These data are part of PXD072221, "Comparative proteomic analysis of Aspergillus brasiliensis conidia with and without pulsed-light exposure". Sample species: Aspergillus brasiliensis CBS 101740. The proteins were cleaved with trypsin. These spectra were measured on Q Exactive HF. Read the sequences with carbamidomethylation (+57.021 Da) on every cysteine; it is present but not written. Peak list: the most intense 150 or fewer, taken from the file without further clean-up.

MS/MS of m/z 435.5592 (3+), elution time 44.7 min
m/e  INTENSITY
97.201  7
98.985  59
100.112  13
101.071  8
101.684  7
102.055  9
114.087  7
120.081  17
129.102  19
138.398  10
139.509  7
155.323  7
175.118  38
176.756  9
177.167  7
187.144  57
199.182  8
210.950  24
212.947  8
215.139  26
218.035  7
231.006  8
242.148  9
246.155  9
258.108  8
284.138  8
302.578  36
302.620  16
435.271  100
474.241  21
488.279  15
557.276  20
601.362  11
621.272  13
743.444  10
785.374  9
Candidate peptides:
#1 TLLQEVM[+15.9949]NNAR (very strong, 99%)
Modifications: oxidation on M7
Calculated monoisotopic mass: 1303.6554 Da
Share of listed intensity explained: 31%
Cleavages seen: 5 of 10
Protein match: Nephrocystin 3-like N-terminal domain-containing protein (ASPBRDRAFT_162737, A0A1L9U5M6)
Protein positions: 1749-1759
Taxon: Aspergillus brasiliensis
Precursor neutral mass: 1303.656 Da
Residues whose order the peaks leave open: T1-L2, L3-V6
What each peak is: imm(Q) at 101.071, imm(E) at 102.055, y1 at 175.118, a2 at 187.144, b2 at 215.139, y2 at 246.155, y4 at 474.241, y5-CH4SO at 557.276, y5 at 621.272